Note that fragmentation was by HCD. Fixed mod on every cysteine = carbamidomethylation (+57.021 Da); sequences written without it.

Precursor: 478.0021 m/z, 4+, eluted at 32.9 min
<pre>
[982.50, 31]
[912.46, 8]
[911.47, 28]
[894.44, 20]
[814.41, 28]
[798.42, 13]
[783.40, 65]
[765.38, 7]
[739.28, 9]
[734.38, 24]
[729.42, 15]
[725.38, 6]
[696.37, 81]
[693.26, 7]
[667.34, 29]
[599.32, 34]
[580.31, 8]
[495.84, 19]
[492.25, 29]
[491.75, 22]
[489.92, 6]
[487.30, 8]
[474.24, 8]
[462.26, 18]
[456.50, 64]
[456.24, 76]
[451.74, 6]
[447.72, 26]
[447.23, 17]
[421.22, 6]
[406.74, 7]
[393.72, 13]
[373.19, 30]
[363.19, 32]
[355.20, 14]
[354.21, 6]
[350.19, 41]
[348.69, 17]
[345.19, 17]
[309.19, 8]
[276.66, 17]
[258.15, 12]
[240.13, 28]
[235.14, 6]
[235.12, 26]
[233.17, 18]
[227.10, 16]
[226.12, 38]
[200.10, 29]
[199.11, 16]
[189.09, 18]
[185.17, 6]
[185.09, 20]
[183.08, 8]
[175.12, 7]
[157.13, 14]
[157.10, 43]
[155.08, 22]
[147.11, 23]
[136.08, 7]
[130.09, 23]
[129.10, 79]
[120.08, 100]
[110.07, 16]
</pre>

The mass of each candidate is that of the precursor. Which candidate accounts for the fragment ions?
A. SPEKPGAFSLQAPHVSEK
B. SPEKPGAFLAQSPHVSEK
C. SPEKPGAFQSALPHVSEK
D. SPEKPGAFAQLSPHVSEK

B fits best. Matched b and y fragment ions: 13 for A, 16 for B, 13 for C and 14 for D.

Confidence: 99%
Fragment ions: 147.11 = y1, 363.19 = y3, 462.26 = y4, 599.32 = y5, 696.37 = y6, 348.69 = y6²⁺, 783.40 = y7, 911.47 = y8, 982.50 = y9, 491.75 = y9²⁺, 734.38 = y14²⁺, 489.92 = y14³⁺, 798.42 = y15²⁺, 456.24 = y17⁴⁺, 185.09 = b2, 667.34 = b7, 814.41 = b8, 129.10 = y1-H2O, 130.09 = y1-NH3, 258.15 = y2-H2O, 765.38 = y7-H2O, 894.44 = y8-NH3, 447.23 = y8-H2O²⁺, 447.72 = y8-NH3²⁺, 725.38 = y14-H2O²⁺, 157.10 = a2, 155.08 = PG internal, 199.11 = PE-CO internal, 200.10 = AQ internal, 226.12 = PGA internal, 227.10 = PE internal, 235.12 = PH internal, 354.21 = KPGA internal, 355.20 = PEK internal, 373.19 = PGAF internal, 580.31 = PEKPGA internal, 110.07 = H immonium, 120.08 = F immonium, 456.50 = y17⁴⁺ iso1